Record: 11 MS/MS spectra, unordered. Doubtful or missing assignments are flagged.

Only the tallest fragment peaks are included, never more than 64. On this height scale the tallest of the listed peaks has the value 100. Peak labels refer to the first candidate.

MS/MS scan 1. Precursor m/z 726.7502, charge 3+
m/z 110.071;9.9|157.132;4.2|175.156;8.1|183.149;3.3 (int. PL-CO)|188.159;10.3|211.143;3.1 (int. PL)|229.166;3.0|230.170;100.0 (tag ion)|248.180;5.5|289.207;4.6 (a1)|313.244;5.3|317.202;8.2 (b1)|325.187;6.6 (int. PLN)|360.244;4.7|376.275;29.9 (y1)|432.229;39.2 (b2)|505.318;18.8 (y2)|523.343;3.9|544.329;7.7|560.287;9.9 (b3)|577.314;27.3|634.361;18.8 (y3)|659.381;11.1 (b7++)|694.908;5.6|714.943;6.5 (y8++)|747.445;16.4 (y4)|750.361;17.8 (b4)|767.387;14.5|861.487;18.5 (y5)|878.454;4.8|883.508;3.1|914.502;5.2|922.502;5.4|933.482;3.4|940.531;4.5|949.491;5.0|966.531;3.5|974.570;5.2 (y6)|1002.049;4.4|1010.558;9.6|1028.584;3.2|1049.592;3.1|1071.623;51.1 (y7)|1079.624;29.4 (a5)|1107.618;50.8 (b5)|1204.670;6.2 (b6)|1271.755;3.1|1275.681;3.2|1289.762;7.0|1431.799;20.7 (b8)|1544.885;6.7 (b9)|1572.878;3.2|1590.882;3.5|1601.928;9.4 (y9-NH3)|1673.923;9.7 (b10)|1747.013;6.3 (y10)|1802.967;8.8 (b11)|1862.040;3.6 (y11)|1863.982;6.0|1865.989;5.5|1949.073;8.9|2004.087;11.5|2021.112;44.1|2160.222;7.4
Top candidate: [TMT6plex]-SDQW[Trp->Kynurenin]K[TMT6plex]PLNLEEK[TMT6plex] (strong)
PTMs: a TMT 6/10/11-plex tag on the N-terminus, oxidation to kynurenine on W4, a TMT 6/10/11-plex tag on K5 and a TMT 6/10/11-plex tag on K12
Formula: C89[13C]12H163N20[15N]3O29

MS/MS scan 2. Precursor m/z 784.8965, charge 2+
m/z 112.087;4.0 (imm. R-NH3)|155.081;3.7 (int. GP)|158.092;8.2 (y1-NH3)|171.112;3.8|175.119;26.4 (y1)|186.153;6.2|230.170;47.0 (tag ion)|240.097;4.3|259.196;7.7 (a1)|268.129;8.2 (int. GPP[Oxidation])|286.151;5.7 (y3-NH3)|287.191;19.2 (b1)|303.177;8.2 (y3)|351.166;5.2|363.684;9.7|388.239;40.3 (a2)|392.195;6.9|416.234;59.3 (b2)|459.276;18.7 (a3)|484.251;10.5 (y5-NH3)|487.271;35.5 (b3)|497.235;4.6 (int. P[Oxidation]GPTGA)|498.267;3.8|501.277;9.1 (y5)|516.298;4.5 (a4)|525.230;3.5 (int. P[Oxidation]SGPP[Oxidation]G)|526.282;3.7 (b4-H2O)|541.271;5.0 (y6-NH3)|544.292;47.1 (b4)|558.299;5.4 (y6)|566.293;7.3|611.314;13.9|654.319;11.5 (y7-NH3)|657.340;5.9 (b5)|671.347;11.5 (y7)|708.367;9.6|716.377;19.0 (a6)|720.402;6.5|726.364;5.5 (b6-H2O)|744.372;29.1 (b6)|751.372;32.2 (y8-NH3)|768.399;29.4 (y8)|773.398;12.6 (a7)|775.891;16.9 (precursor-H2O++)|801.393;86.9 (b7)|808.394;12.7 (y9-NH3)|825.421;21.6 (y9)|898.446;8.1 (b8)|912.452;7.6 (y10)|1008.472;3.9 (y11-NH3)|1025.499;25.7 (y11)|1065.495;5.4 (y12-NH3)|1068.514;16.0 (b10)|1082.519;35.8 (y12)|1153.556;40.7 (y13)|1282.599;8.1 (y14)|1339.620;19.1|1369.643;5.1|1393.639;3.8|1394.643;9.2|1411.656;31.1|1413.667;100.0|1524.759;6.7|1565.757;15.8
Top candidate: [TMT6plex]-GEAGP[Oxidation]SGPP[Oxidation]GPTGAR (strong)
PTMs: a TMT 6/10/11-plex tag on the N-terminus, oxidation on P5 and oxidation on P9
Formula: C62[13C]4H106N19[15N]O24

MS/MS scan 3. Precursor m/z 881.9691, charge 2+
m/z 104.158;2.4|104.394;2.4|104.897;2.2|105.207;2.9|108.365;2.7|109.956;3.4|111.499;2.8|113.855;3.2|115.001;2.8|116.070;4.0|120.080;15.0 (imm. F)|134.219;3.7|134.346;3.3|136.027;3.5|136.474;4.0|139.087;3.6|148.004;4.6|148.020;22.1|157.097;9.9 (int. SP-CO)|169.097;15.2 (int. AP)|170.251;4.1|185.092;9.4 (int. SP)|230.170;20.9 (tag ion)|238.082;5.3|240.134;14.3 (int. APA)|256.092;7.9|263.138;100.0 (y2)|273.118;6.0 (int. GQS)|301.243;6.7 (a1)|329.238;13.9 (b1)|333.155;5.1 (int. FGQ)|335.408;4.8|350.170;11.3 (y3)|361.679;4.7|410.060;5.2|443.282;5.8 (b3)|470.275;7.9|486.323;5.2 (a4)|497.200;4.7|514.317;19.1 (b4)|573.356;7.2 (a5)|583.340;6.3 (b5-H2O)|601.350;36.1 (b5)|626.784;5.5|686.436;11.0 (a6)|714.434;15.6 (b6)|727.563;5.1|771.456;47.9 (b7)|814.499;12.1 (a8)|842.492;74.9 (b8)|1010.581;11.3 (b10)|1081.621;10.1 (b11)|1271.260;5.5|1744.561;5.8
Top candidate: [TMT6plex]-VGGASLGAPAAFGQSPF (very strong)
PTMs: a TMT 6/10/11-plex tag on the N-terminus
Formula: C78[13C]4H124N19[15N]O23

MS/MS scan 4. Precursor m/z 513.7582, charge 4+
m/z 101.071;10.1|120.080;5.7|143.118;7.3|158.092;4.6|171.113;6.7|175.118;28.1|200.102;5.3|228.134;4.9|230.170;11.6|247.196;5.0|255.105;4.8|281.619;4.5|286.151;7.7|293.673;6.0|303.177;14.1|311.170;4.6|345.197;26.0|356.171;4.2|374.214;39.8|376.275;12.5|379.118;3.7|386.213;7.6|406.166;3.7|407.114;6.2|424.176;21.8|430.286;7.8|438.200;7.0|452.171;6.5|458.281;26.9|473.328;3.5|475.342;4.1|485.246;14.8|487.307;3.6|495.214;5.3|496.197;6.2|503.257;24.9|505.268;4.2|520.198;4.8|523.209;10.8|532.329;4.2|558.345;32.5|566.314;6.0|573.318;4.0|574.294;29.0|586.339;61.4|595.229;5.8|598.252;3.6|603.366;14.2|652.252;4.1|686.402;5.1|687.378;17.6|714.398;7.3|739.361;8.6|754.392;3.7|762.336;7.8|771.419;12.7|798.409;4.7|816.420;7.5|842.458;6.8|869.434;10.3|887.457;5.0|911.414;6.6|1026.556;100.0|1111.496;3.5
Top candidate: no reliable match

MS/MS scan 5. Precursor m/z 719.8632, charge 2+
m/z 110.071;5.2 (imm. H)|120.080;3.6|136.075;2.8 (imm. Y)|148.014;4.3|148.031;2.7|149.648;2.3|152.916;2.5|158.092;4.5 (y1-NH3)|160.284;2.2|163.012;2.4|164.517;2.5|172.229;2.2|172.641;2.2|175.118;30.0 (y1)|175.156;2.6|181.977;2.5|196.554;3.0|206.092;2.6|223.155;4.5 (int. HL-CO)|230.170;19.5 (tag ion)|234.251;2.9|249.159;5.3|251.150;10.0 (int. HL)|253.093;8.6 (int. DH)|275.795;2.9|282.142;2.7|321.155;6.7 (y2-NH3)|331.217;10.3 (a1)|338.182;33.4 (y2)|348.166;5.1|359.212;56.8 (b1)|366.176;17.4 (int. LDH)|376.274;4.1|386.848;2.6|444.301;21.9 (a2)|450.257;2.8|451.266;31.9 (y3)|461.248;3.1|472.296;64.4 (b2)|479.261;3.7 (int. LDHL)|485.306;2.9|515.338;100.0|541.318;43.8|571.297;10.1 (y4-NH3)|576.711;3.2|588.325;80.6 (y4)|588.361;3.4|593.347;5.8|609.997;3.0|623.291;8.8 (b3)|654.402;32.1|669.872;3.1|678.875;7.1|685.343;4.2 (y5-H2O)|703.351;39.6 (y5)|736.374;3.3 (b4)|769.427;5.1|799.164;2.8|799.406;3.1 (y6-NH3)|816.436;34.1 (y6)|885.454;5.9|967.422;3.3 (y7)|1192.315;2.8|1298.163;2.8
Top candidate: [TMT6plex]-EIC[Trioxidation]LDHLYR (strong)
PTMs: a TMT 6/10/11-plex tag on the N-terminus and trioxidation on C3
Formula: C59[13C]4H100N15[15N]O20S

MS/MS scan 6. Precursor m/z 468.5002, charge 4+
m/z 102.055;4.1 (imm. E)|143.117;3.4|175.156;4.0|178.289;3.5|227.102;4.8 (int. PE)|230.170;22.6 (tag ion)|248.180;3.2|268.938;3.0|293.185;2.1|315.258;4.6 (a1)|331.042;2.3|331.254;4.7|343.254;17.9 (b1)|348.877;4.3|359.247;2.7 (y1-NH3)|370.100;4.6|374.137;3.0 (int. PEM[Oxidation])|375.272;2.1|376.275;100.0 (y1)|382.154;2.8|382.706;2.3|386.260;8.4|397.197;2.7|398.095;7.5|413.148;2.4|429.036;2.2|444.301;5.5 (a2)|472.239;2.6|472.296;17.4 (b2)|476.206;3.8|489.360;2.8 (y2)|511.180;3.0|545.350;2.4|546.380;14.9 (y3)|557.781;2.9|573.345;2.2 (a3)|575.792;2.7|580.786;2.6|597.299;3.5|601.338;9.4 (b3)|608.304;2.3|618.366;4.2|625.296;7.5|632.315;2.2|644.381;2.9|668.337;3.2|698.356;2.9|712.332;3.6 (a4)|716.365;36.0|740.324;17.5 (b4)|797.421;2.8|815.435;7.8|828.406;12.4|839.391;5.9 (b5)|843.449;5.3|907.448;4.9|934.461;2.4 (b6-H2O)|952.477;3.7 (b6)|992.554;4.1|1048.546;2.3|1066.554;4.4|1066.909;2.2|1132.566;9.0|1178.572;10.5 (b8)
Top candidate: [TMT6plex]-LEEDVLPEM[Oxidation]GIK[TMT6plex], carrying an aluminium ion in place of three protons (+23.958 Da) at an undetermined site (strong); [TMT6plex]-LEEDVLP[Oxidation]EMGIK[TMT6plex], carrying an aluminium ion in place of three protons (+23.958 Da) at an undetermined site (very weak)

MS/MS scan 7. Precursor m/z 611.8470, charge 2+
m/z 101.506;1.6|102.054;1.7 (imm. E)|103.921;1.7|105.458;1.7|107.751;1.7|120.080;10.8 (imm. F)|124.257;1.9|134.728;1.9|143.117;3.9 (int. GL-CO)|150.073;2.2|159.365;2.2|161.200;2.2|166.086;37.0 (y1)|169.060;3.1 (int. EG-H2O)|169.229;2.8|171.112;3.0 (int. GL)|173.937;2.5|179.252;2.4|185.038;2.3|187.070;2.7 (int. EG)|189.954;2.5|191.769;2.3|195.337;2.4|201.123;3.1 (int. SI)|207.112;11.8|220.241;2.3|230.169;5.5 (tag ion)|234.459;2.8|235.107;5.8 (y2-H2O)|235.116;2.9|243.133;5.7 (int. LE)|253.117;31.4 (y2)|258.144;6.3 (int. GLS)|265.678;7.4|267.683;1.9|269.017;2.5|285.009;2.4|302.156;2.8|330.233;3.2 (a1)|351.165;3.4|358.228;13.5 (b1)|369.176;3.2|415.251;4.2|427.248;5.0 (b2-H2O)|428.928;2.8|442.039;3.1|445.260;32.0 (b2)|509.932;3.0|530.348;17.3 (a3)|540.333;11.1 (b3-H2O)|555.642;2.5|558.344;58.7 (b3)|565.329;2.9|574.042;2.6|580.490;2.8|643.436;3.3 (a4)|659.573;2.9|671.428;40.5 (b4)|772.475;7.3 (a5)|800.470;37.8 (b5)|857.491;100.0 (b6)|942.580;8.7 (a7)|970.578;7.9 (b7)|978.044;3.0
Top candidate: [TMT6plex]-QSILEGLSF (very strong)
PTMs: a TMT 6/10/11-plex tag on the N-terminus
Formula: C53[13C]4H92N11[15N]O17

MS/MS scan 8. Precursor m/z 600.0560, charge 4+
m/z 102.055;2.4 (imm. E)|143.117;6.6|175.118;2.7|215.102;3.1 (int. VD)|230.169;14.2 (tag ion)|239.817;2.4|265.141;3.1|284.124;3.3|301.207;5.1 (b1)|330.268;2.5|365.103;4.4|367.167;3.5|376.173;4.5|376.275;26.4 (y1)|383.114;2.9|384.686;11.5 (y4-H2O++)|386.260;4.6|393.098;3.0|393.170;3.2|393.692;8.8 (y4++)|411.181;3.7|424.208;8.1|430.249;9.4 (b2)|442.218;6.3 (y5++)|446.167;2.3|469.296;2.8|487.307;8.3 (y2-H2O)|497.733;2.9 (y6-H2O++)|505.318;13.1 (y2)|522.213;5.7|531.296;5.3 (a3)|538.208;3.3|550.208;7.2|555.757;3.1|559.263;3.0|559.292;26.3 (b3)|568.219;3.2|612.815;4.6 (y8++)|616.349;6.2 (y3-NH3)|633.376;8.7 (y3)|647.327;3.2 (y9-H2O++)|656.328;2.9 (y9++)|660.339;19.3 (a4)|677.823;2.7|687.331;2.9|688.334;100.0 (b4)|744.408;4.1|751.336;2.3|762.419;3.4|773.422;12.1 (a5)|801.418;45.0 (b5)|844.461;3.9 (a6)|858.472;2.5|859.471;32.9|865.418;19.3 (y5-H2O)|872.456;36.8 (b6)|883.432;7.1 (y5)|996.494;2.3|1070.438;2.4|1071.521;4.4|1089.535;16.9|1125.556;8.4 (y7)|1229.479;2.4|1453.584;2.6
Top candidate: [TMT6plex]-AEEELAVDSVLEPEQEK[TMT6plex], carrying an aluminium ion in place of three protons (+23.958 Da) at an undetermined site (strong)

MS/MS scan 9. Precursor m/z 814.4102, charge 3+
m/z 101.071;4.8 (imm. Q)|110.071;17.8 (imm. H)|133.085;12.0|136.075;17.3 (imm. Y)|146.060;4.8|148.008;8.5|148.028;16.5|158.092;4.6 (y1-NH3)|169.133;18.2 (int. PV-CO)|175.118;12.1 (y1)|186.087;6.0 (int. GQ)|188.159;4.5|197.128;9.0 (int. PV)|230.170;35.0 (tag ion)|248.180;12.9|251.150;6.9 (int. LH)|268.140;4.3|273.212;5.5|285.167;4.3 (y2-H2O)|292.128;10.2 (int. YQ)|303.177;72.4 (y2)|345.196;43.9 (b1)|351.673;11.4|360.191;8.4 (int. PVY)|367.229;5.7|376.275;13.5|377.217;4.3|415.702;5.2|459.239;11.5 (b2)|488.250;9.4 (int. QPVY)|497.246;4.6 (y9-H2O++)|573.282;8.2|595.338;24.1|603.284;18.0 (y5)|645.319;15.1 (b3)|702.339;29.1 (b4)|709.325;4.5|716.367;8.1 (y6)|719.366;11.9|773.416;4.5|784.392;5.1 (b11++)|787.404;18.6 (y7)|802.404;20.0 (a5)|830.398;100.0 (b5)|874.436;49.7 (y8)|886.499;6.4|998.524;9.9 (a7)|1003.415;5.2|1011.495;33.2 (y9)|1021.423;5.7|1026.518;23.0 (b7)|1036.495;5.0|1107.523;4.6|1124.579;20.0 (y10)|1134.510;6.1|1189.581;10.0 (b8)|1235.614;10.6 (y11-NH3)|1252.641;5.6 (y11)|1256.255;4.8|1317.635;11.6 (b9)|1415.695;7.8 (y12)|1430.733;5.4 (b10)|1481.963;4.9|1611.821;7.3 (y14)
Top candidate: [TMT6plex]-N[Deamidated]NWGQPVYQLHSAIGQDQR (very strong)
PTMs: a TMT 6/10/11-plex tag on the N-terminus and deamidation on N1
Formula: C104[13C]4H162N31[15N]O33

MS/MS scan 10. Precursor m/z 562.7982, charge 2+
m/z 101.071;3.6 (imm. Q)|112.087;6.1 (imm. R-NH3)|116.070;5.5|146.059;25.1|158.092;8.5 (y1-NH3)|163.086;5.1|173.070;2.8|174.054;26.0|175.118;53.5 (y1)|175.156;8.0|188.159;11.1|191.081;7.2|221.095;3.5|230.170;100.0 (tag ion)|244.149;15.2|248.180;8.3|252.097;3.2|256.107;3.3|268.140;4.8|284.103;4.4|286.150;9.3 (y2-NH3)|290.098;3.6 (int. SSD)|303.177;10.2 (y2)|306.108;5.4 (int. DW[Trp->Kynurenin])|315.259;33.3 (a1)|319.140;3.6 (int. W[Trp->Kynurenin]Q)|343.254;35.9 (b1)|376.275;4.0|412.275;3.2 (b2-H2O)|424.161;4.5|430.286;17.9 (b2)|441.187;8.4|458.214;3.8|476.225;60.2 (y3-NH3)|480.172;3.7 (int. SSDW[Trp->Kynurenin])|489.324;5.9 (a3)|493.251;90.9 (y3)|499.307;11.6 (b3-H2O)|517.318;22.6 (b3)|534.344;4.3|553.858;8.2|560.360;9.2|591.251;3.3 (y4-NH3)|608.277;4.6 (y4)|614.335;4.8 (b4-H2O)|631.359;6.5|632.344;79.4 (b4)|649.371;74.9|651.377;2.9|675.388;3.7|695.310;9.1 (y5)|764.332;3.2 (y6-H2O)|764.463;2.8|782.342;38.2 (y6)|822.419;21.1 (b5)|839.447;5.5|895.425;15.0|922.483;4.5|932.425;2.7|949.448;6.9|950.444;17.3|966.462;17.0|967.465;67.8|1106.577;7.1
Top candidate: [TMT6plex]-ISSDW[Trp->Kynurenin]QR (strong)
PTMs: a TMT 6/10/11-plex tag on the N-terminus and oxidation to kynurenine on W5
Formula: C45[13C]4H78N13[15N]O16

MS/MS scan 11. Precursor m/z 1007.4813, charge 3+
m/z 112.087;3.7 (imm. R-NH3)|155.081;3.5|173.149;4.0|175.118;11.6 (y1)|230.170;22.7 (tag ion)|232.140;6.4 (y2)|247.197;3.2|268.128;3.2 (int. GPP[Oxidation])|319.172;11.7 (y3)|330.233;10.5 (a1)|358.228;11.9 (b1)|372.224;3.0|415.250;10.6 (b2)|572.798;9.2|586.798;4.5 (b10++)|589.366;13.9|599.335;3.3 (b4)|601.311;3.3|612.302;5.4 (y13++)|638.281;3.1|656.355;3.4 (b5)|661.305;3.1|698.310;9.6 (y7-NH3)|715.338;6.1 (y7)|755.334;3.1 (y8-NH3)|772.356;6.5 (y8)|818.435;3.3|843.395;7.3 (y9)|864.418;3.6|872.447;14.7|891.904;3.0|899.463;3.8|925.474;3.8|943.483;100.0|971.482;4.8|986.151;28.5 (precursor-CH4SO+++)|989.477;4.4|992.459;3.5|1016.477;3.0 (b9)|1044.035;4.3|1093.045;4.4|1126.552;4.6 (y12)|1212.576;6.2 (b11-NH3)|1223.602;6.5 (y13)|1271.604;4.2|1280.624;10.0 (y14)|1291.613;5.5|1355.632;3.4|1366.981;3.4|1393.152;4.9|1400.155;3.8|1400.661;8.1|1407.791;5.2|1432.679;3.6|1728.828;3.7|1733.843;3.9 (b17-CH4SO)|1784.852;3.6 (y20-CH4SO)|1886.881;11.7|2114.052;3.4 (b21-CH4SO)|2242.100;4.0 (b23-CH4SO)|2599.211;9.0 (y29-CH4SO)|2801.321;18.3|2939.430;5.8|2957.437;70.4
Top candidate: [TMT6plex]-QGPSGSSGERGPP[Oxidation]GPM[Oxidation]GPP[Oxidation]GLAGPP[Oxidation]GESGR (very weak); [TMT6plex]-QGPSGSSGERGP[Oxidation]P[Oxidation]GPMGPP[Oxidation]GLAGPP[Oxidation]GESGR (very weak); [TMT6plex]-QGPSGSSGERGPP[Oxidation]GP[Oxidation]MGPP[Oxidation]GLAGPP[Oxidation]GESGR (very weak)

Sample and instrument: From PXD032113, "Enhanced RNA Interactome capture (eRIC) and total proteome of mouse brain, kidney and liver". Sample species: Mus musculus. The protease here was trypsin. The mass spectrometer used for acquisition was Orbitrap Fusion Lumos.